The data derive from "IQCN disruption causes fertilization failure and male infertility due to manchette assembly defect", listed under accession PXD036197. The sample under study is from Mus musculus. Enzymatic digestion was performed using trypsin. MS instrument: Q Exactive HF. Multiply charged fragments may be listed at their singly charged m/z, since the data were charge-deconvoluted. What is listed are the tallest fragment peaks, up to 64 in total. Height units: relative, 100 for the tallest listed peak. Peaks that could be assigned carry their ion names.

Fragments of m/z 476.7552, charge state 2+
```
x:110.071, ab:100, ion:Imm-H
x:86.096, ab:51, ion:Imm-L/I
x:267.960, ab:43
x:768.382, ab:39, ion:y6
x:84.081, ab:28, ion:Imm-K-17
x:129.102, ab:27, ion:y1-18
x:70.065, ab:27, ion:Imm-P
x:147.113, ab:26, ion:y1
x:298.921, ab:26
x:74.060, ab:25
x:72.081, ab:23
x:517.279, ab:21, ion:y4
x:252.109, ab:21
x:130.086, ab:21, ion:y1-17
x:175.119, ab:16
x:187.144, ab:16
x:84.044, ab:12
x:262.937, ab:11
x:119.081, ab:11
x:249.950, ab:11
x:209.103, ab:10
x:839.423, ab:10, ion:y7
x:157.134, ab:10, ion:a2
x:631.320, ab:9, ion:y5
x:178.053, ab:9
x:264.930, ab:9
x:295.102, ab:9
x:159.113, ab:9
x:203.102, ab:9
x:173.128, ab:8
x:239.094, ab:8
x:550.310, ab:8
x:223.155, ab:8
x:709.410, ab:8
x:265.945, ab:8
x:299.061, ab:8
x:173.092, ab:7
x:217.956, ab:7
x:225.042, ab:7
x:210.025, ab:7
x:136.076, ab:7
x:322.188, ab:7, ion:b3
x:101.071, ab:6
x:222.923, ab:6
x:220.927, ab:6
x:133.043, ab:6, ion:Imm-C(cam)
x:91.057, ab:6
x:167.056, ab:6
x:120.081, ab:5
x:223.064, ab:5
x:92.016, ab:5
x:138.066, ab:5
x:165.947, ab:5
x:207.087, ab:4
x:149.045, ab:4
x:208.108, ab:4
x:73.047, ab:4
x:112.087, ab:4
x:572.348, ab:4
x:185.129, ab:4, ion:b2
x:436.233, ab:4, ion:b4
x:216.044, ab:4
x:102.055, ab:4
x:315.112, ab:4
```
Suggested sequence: LAHNPC[+57.0215]IK - probable
Mods: carbamidomethylation on C6
Taxon: Mus musculus
Order not fixed by the main ion series: P5-I7